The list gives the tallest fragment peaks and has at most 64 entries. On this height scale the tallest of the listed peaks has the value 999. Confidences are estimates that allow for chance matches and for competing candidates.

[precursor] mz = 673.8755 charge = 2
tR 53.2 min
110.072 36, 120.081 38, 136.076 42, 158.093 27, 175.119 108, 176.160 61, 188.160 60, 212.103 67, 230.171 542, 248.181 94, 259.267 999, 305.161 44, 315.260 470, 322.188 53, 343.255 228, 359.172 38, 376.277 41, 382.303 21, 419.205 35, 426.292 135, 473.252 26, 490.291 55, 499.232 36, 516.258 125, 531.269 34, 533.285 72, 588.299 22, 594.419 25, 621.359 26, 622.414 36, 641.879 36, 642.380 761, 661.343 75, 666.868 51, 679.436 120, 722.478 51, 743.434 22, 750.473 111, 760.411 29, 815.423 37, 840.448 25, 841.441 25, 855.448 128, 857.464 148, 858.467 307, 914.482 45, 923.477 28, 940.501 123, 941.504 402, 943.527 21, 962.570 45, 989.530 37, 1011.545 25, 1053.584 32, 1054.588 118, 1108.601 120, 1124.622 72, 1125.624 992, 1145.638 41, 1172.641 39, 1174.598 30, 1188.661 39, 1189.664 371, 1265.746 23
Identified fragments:
| m/z | ion |
|---|---|
| 120.081 | imm(F) |
| 158.093 | y1-NH3 |
| 175.119 | y1 |
| 230.171 | intact tag |
| 305.161 | y2-NH3 |
| 315.260 | a1 |
| 322.188 | y2 |
| 343.255 | b1 |
| 419.205 | y3-NH3 |
| 426.292 | b2-CH4SO |
| 490.291 | b2 |
| 516.258 | y4-NH3 |
| 533.285 | y4 |
| 622.414 | b4-CH4SO |
| 641.879 | p-CH4SO^2 |
| 661.343 | y6 |
| 679.436 | b5-CH4SO |
| 743.434 | b5 |
| 750.473 | b6-CH4SO |
| 760.411 | y7 |
| 857.464 | y8 |
| 940.501 | y9-CH4SO |
| 1172.641 | b9 |
Candidates: {"(+229.16)-IM(+15.99)PVGAPNFR": "99%"}
Modifications: a TMT 6/10/11-plex tag on the N-terminus and oxidation on M2; Elemental formula: C58[13C]4H100N15[15N]O15S; Calculated monoisotopic mass: 1345.7379 Da; Explained intensity: 33%; Bond coverage: 8 of 9; Protein: Enolase (eno, P37869); Species: Bacillus subtilis; Observed mass: 1345.736 Da; Peptide ends: one end was not made by the enzyme

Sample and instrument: Species of origin: Bacillus subtilis PY79. Recorded for this sample: strain: PY79; material: mature spores; extract: high pH reversed-phase peptide fraction; fraction: 6. enzyme=trypsin. Spectrometer: Orbitrap Fusion.